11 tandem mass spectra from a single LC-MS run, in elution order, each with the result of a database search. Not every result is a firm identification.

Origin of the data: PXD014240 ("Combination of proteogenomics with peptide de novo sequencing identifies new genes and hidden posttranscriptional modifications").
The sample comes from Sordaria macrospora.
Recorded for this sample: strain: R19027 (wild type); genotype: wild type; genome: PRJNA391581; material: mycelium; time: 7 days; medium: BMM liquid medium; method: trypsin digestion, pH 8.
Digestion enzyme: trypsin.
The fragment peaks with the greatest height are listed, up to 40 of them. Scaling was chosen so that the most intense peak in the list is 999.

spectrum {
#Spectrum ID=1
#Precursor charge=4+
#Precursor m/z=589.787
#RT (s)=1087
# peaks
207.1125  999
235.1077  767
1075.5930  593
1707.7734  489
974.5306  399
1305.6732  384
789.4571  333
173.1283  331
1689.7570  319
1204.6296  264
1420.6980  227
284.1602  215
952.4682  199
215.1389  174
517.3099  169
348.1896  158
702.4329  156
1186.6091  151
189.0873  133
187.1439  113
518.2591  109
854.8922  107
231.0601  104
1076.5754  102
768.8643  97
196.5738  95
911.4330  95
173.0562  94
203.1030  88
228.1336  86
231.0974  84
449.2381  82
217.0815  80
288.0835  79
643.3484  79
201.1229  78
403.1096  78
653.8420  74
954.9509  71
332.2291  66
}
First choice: AYITSLGDDDTETGQSGKGQGKK 99%
Precursor neutral mass: 2355.119 Da
Fragment annotation: 173.0562 (GD internal) | 173.1283 (SL-28 internal) | 187.1439 (IT-28 internal) | 189.0873 (TS internal) | 201.1229 (SL internal) | 203.1030 (TE-28 internal) | 207.1125 (a2) | 215.1389 (IT internal) | 217.0815 (DT internal) | 231.0601 (DD internal) | 231.0974 (TE internal) | 235.1077 (b2) | 288.0835 (GDD internal) | 332.2291 (y3) | 348.1896 (b3) | 403.1096 (GDDD internal) | 449.2381 (b4) | 517.3099 (y5) | 518.2591 (b5-18) | 702.4329 (y7) | 789.4571 (y8) | 974.5306 (y10) | 1075.5930 (y11) | 1186.6091 (y12-18) | 1204.6296 (y12) | 1305.6732 (y13) | 1420.6980 (y14) | 1689.7570 (y17-18) | 1707.7734 (y17)

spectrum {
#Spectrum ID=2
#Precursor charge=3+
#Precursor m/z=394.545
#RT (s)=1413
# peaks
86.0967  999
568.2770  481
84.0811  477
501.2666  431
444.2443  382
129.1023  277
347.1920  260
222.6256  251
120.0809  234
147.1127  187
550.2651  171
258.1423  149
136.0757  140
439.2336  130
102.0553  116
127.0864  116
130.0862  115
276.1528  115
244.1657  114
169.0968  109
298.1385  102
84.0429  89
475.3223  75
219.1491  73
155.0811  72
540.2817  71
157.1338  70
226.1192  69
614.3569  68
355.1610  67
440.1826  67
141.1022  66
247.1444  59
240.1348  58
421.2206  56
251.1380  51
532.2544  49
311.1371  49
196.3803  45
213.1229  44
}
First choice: KFYELGPAEK 99%
Precursor neutral mass: 1180.613 Da
Fragment annotation: 84.0429 (imm. E-18) | 84.0811 (imm. K-17) | 86.0967 (imm. L/I) | 102.0553 (imm. E) | 120.0809 (imm. F) | 127.0864 (GP-28 internal) | 129.1023 (y1-18) | 130.0862 (y1-17) | 136.0757 (imm. Y) | 141.1022 (PA-28 internal) | 147.1127 (y1) | 155.0811 (GP internal) | 169.0968 (PA internal) | 222.6256 (y4^2+) | 226.1192 (GPA internal) | 251.1380 (y5^2+) | 258.1423 (y2-18) | 276.1528 (y2) | 298.1385 (PAE internal) | 311.1371 (FY internal) | 347.1920 (y3) | 355.1610 (GPAE internal) | 421.2206 (b3-18) | 439.2336 (b3) | 440.1826 (FYE internal) | 444.2443 (y4) | 501.2666 (y5) | 540.2817 (a4) | 550.2651 (b4-18) | 568.2770 (b4) | 614.3569 (y6)

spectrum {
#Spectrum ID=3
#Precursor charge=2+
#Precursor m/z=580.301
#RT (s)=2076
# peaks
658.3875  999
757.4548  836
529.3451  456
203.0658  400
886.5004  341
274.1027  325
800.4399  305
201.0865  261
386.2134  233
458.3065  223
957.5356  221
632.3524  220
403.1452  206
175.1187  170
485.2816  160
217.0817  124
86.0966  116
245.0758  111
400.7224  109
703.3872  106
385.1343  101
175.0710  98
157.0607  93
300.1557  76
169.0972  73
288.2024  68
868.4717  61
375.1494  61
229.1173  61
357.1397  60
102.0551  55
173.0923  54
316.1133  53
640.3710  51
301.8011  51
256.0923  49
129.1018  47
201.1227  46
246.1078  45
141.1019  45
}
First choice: SDAEVEAGIIR 99%
Precursor neutral mass: 1158.587 Da
Fragment annotation: 86.0966 (imm. L/I) | 102.0551 (imm. E) | 173.0923 (AE-28 internal) | 175.0710 (a2) | 175.1187 (y1) | 201.0865 (AE internal) | 201.1227 (EV-28 internal) | 203.0658 (b2) | 229.1173 (EV internal) | 246.1078 (a3) | 256.0923 (b3-18) | 274.1027 (b3) | 288.2024 (y2) | 300.1557 (AEV internal) | 316.1133 (DAE internal) | 375.1494 (a4) | 385.1343 (b4-18) | 403.1452 (b4) | 458.3065 (y4) | 529.3451 (y5) | 640.3710 (y6-18) | 658.3875 (y6) | 757.4548 (y7) | 886.5004 (y8) | 957.5356 (y9)

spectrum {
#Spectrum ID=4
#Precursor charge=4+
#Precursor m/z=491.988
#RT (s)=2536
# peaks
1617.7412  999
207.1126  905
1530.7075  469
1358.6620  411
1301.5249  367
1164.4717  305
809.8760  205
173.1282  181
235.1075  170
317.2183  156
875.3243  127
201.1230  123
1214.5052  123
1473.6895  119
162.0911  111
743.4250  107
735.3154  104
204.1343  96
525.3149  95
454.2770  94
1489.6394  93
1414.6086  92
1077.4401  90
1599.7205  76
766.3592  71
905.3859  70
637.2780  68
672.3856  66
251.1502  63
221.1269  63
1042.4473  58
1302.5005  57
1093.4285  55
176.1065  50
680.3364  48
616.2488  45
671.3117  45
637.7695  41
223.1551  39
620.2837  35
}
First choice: ISFSGDC(+57.02)RPSDAFAHIGK 99%
Precursor neutral mass: 1963.923 Da
Fragment annotation: 173.1282 (a2) | 201.1230 (b2) | 204.1343 (y2) | 207.1126 (SF-28 internal) | 223.1551 (HI-28 internal) | 235.1075 (SF internal) | 251.1502 (HI internal) | 317.2183 (y3) | 454.2770 (y4) | 525.3149 (y5) | 672.3856 (y6) | 743.4250 (y7) | 905.3859 (b8-18) | 1358.6620 (y12) | 1473.6895 (y13) | 1530.7075 (y14) | 1599.7205 (y15-18) | 1617.7412 (y15)

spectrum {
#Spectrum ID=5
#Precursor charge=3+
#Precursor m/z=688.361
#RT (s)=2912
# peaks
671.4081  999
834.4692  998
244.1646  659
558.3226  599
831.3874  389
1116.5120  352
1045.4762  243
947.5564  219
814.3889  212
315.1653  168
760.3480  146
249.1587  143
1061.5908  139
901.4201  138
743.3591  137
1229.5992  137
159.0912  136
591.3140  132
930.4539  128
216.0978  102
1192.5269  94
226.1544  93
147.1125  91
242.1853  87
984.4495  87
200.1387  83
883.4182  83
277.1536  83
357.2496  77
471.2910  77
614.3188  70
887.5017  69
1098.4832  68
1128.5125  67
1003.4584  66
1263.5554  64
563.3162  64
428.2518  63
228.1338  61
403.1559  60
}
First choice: LKAEGDEASTNLYLSNLPK 99%
Precursor neutral mass: 2062.061 Da
Fragment annotation: 147.1125 (y1) | 200.1387 (KA internal) | 216.0978 (TN internal) | 226.1544 (y2-18) | 228.1338 (NL internal) | 242.1853 (b2) | 244.1646 (y2) | 249.1587 (LY-28 internal) | 277.1536 (LY internal) | 315.1653 (LSN internal) | 357.2496 (y3) | 428.2518 (LSNL internal) | 471.2910 (y4) | 558.3226 (y5) | 614.3188 (b6) | 671.4081 (y6) | 743.3591 (b7) | 814.3889 (b8) | 834.4692 (y7) | 883.4182 (b9-18) | 901.4201 (b9) | 947.5564 (y8) | 984.4495 (b10-18) | 1061.5908 (y9) | 1116.5120 (b11) | 1229.5992 (b12)
Probable second peptide in the scan: IAM(+15.99)DVASSEFYK/2 at m/z 688.82, with 760.3480 (y6) | 831.3874 (y7) | 930.4539 (y8) | 1045.4762 (y9) | 1263.5554 (y11)

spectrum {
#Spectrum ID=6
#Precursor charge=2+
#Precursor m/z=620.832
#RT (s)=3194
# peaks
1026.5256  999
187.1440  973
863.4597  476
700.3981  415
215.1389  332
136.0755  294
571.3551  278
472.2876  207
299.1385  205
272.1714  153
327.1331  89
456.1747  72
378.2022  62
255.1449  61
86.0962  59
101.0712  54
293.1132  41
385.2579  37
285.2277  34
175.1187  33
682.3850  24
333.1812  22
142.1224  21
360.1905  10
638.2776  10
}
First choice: TIYYEVSIPR 99%
Precursor neutral mass: 1239.649 Da
Fragment annotation: 86.0962 (imm. L/I) | 136.0755 (imm. Y) | 175.1187 (y1) | 187.1440 (a2) | 215.1389 (b2) | 255.1449 (y2-17) | 272.1714 (y2) | 293.1132 (YE internal) | 299.1385 (YY-28 internal) | 327.1331 (YY internal) | 360.1905 (b3-18) | 378.2022 (b3) | 385.2579 (y3) | 456.1747 (YYE internal) | 472.2876 (y4) | 571.3551 (y5) | 682.3850 (y6-18) | 700.3981 (y6) | 863.4597 (y7) | 1026.5256 (y8)

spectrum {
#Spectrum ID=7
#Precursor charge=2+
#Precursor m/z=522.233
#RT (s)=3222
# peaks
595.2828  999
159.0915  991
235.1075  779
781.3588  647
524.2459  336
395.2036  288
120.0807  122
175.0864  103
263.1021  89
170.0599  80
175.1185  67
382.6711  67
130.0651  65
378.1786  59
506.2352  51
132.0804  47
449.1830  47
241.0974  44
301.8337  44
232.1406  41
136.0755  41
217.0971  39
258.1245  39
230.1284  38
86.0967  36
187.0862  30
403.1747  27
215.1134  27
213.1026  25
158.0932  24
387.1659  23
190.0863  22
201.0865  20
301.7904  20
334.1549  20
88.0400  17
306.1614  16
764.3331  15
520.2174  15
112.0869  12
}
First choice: DFWAEYGR 99%
Precursor neutral mass: 1042.451 Da
Fragment annotation: 88.0400 (a1) | 112.0869 (imm. R-17) | 120.0807 (imm. F) | 136.0755 (imm. Y) | 158.0932 (y1-17) | 159.0915 (imm. W) | 175.1185 (y1) | 201.0865 (AE internal) | 215.1134 (y2-17) | 230.1284 (WA-28 internal) | 232.1406 (y2) | 235.1075 (a2) | 258.1245 (WA internal) | 263.1021 (b2) | 306.1614 (FW-28 internal) | 334.1549 (FW internal) | 378.1786 (y3-17) | 382.6711 (y6-17^2+) | 387.1659 (WAE internal) | 395.2036 (y3) | 449.1830 (b3) | 506.2352 (y4-18) | 520.2174 (b4) | 524.2459 (y4) | 595.2828 (y5) | 764.3331 (y6-17) | 781.3588 (y6)

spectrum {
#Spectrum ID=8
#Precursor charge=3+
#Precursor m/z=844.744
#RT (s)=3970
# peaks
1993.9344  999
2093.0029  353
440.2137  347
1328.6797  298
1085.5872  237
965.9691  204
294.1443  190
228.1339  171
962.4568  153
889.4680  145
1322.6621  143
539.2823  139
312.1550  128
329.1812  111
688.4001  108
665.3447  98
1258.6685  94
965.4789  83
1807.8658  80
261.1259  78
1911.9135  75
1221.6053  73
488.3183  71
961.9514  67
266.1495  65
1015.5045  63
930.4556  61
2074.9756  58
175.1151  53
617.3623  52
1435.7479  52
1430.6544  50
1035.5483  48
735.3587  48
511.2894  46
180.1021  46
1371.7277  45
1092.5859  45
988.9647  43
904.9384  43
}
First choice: (-17.03)-QTVQVADNEELTEEM(+15.99)KAESILR 99%
Precursor neutral mass: 2531.210 Da
Fragment annotation: 228.1339 (VQ internal) | 294.1443 (b3-18) | 312.1550 (b3) | 329.1812 (TVQ internal) | 440.2137 (b4) | 488.3183 (y4) | 511.2894 (a5) | 539.2823 (b5) | 617.3623 (y5) | 688.4001 (y6) | 961.9514 (y16^2+) | 962.4568 (y16^2+ M+1) | 988.9647 (y17-17^2+) | 1221.6053 (y10) | 1258.6685 (y11-64) | 1322.6621 (y11) | 1435.7479 (y12) | 1807.8658 (y15) | 1993.9344 (y17) | 2074.9756 (y18-18) | 2093.0029 (y18)

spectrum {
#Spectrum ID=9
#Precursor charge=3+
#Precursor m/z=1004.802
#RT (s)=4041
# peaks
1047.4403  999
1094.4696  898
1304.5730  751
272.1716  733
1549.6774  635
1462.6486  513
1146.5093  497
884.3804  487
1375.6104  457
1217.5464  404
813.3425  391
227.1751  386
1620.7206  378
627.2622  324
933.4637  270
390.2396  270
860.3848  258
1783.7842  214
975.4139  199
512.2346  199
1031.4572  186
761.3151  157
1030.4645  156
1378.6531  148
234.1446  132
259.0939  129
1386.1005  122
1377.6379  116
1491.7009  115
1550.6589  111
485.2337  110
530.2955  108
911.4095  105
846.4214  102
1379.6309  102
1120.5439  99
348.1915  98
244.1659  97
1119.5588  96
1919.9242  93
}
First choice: KEEIGNYVSVEELAEEVPSGDKM(+15.99)EVDT 60%; anything else 40%
Precursor neutral mass: 3011.384 Da
Fragment annotation: 933.4637 (b8) | 1030.4645 (y10-64) | 1031.4572 (y19-18^2+) | 1094.4696 (y10) | 1119.5588 (b10) | 1304.5730 (y12-18) | 1377.6379 (b12) | 1378.6531 (b12 M+1)
Probable second peptide in the scan: ILYASSASAVYAWDYDSK/2 at m/z 1005.47, with 227.1751 (b2) | 234.1446 (y2) | 390.2396 (b3) | 512.2346 (y4) | 627.2622 (y5) | 813.3425 (y6) | 884.3804 (y7) | 1047.4403 (y8) | 1146.5093 (y9) | 1217.5464 (y10) | 1375.6104 (y12) | 1462.6486 (y13) | 1549.6774 (y14) | 1620.7206 (y15) | 1783.7842 (y16)

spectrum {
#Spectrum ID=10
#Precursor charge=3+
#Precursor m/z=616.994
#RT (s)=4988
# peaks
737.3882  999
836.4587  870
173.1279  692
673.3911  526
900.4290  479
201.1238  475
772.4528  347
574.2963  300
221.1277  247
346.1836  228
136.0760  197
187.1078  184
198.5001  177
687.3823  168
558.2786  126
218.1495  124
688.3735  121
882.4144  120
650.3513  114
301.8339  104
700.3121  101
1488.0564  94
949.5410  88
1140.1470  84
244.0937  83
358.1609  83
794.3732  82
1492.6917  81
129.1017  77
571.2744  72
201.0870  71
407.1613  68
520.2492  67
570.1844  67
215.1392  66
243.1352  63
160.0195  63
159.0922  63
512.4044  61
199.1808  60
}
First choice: SLIEDVNELVSTM(+15.99)AIAK 90%
Precursor neutral mass: 1847.960 Da
Fragment annotation: 129.1017 (y1-18) | 173.1279 (a2) | 187.1078 (VS internal) | 201.1238 (b2) | 215.1392 (IE-28 internal) | 218.1495 (y2) | 243.1352 (IE internal) | 244.0937 (NE internal) | 358.1609 (IED internal) | 407.1613 (STM(+15.99)A internal) | 558.2786 (b5) | 650.3513 (y6) | 673.3911 (y7-64) | 737.3882 (y7) | 772.4528 (y8-64) | 836.4587 (y8) | 882.4144 (b8-18) | 900.4290 (b8) | 949.5410 (y9)

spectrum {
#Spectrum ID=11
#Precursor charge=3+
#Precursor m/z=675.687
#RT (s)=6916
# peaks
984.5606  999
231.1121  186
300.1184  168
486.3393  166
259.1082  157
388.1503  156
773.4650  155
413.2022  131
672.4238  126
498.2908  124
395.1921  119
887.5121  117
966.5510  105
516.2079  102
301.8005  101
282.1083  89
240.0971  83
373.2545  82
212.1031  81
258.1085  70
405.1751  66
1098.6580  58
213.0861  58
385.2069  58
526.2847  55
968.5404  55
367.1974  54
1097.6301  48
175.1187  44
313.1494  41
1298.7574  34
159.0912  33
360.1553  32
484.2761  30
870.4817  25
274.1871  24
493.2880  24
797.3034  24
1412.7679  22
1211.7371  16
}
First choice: (-17.03)-QFEQPDSLLPNTWIVVR 99%
Precursor neutral mass: 2024.039 Da
Fragment annotation: 159.0912 (imm. W) | 175.1187 (y1) | 212.1031 (PN internal) | 213.0861 (PD internal) | 231.1121 (a2) | 240.0971 (EQ-18 internal) | 258.1085 (EQ internal) | 259.1082 (b2) | 274.1871 (y2) | 282.1083 (PDS-18 internal) | 300.1184 (PDS internal) | 313.1494 (PNT internal) | 360.1553 (a3) | 373.2545 (y3) | 388.1503 (b3) | 405.1751 (FEQ internal) | 413.2022 (PDSL internal) | 484.2761 (y8-17^2+) | 486.3393 (y4) | 516.2079 (b4) | 526.2847 (PDSLL internal) | 672.4238 (y5) | 773.4650 (y6) | 797.3034 (b7-18) | 870.4817 (y7-17) | 887.5121 (y7) | 966.5510 (y8-18) | 984.5606 (y8)